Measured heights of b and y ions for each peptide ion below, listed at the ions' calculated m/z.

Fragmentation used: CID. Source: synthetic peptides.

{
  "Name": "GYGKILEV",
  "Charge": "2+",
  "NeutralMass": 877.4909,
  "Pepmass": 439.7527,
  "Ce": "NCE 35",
  "ms2": [[761.419, 76, "b7"], [658.413, 100, "y6"], [632.377, 42, "b6"], [601.392, 3, "y5"], [519.293, 7, "b5"], [473.297, 5, "y4"], [411.242, 12, "y7²⁺"], [406.208, 6, "b4"], [381.213, 25, "b7²⁺"], [360.213, 4, "y3"], [278.114, 3, "b3"], [247.129, 14, "y2"], [221.092, 27, "b2"]]
}

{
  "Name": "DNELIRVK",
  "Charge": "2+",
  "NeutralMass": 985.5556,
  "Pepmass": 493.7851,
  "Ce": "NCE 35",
  "ms2": [[840.457, 17, "b7"], [757.493, 22, "y6"], [741.389, 13, "b6"], [628.450, 55, "y5"], [585.288, 3, "b5"], [515.366, 55, "y4"], [472.204, 16, "b4"], [436.272, 100, "y7²⁺"], [402.282, 38, "y3"], [379.250, 7, "y6²⁺"], [371.198, 4, "b6²⁺"], [359.120, 27, "b3"], [314.729, 2, "y5²⁺"], [246.181, 5, "y2"], [230.077, 21, "b2"], [147.113, 2, "y1"]]
}

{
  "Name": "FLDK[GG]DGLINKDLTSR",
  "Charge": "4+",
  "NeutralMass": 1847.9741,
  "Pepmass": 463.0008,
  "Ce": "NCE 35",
  "ms2": [[903.457, 3, "b7"], [790.373, 2, "b6"], [743.899, 3, "b12²⁺"], [733.352, 3, "b5"], [719.405, 2, "y6"], [687.357, 11, "b11²⁺"], [629.843, 2, "b10²⁺"], [618.325, 1, "b4"], [616.336, 9, "y11²⁺"], [591.310, 7, "y5"], [567.976, 12, "y14³⁺"], [565.796, 1, "b9²⁺"], [558.822, 20, "y10²⁺"], [530.311, 100, "y9²⁺"], [508.774, 3, "b8²⁺"], [496.268, 4, "b12³⁺"], [491.939, 8, "y12³⁺"], [476.283, 5, "y4"], [473.769, 95, "y8²⁺"], [458.574, 1, "b11³⁺"], [452.232, 24, "b7²⁺"], [420.231, 1, "b10³⁺"], [417.227, 41, "y7²⁺"], [395.690, 3, "b6²⁺"], [376.187, 5, "b3"], [372.884, 2, "y10³⁺"], [367.179, 11, "b5²⁺"], [363.199, 16, "y3"], [360.206, 3, "y6²⁺"], [353.877, 4, "y9³⁺"], [316.182, 11, "y8³⁺"], [309.666, 3, "b4²⁺"], [278.487, 1, "y7³⁺"], [262.151, 7, "y2"], [261.160, 13, "b2"], [182.103, 1, "y3²⁺"]]
}

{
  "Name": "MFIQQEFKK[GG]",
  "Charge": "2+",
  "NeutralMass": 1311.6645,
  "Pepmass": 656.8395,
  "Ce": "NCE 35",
  "ms2": [[1181.631, 5, "y8"], [1052.523, 24, "b8"], [1034.563, 64, "y7"], [924.428, 28, "b7"], [921.479, 100, "y6"], [793.420, 100, "y5"], [777.360, 43, "b6"], [665.362, 46, "y4"], [648.317, 59, "b5"], [591.319, 32, "y8²⁺"], [536.319, 88, "y3"], [526.765, 3, "b8²⁺"], [520.259, 21, "b4"], [517.785, 77, "y7²⁺"], [461.243, 12, "y6²⁺"], [397.214, 3, "y5²⁺"], [392.200, 42, "b3"], [389.251, 61, "y2"], [279.116, 79, "b2"], [261.156, 52, "y1"]]
}

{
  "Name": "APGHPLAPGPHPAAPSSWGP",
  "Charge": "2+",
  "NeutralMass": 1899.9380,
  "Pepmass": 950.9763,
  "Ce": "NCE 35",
  "ms2": [[1732.855, 2, "y18"], [1542.781, 2, "b17"], [1538.775, 60, "y16"], [1455.749, 1, "b16"], [1441.722, 5, "y15"], [1328.638, 21, "y14"], [1271.664, 56, "b14"], [1257.601, 84, "y13"], [1200.627, 19, "b13"], [1160.548, 5, "y12"], [1129.590, 2, "b12"], [1103.527, 10, "y11"], [1032.537, 48, "b11"], [915.458, 18, "y19²⁺"], [895.478, 4, "b10"], [893.445, 100, "b19²⁺"], [869.415, 49, "y9"], [866.931, 65, "y18²⁺"], [864.934, 50, "b18²⁺"], [838.421, 28, "y17²⁺"], [798.426, 5, "b9"], [772.362, 12, "y8"], [769.891, 29, "y16²⁺"], [741.404, 3, "b8"], [728.378, 4, "b16²⁺"], [701.325, 15, "y7"], [644.352, 39, "b7"], [636.336, 5, "b14²⁺"], [630.288, 38, "y6"], [629.304, 2, "y13²⁺"], [600.817, 2, "b13²⁺"], [573.314, 12, "b6"], [503.741, 1, "y10²⁺"], [460.230, 2, "b5"], [363.178, 15, "b4"], [359.171, 2, "y3"]]
}

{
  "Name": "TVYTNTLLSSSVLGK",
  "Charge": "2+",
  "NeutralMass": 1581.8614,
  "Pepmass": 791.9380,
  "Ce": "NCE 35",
  "ms2": [[1436.763, 3, "b14"], [1382.753, 44, "y13"], [1379.742, 16, "b13"], [1266.658, 3, "b12"], [1219.689, 34, "y12"], [1167.589, 2, "b11"], [1118.642, 30, "y11"], [1080.557, 4, "b10"], [1004.599, 32, "y10"], [993.525, 8, "b9"], [906.493, 14, "b8"], [903.551, 37, "y9"], [741.414, 2, "y14²⁺"], [691.880, 85, "y13²⁺"], [680.325, 9, "b6"], [677.383, 100, "y7"], [590.351, 44, "y6"], [579.277, 7, "b5"], [559.824, 2, "y11²⁺"], [503.319, 19, "y5"], [465.234, 5, "b4"], [416.287, 8, "y4"], [364.187, 8, "b3"], [317.218, 22, "y3"]]
}

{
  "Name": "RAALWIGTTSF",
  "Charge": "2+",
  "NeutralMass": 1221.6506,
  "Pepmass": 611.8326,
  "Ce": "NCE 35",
  "ms2": [[1057.579, 17, "b10"], [995.520, 1, "y9"], [970.547, 46, "b9"], [924.483, 4, "y8"], [869.499, 39, "b8"], [811.398, 23, "y7"], [768.452, 13, "b7"], [711.430, 100, "b6"], [625.319, 37, "y6"], [598.346, 49, "b5"], [529.293, 27, "b10²⁺"], [512.235, 71, "y5"], [485.777, 6, "b9²⁺"], [455.214, 9, "y4"], [435.253, 7, "b8²⁺"], [412.267, 27, "b4"], [384.729, 3, "b7²⁺"], [356.219, 1, "b6²⁺"], [354.166, 16, "y3"], [299.677, 3, "b5²⁺"], [299.183, 4, "b3"], [253.118, 27, "y2"]]
}

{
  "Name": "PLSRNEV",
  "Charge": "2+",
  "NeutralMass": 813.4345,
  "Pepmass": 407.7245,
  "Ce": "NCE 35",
  "ms2": [[717.389, 23, "y6"], [697.363, 7, "b6"], [604.305, 100, "y5"], [568.320, 2, "b5"], [517.273, 3, "y4"], [454.277, 2, "b4"], [349.185, 35, "b6²⁺"], [298.176, 1, "b3"], [284.664, 2, "b5²⁺"], [211.144, 18, "b2"]]
}